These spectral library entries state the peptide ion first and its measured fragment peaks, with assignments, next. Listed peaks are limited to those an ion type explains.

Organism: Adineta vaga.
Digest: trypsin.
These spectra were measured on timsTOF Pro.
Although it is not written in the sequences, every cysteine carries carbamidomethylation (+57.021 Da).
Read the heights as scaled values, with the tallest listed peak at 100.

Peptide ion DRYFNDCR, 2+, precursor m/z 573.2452
<pre>
pico 255.11 intens. 13 b2-NH3
pico 335.15 intens. 69 y2
pico 418.18 intens. 9 b3-NH3
pico 515.73 intens. 39 y7++
pico 564.23 intens. 13 y4
pico 696.31 intens. 28 b5
pico 711.29 intens. 16 y5
pico 811.34 intens. 100 b6
pico 874.36 intens. 30 y6
</pre>
Confidence: 0.99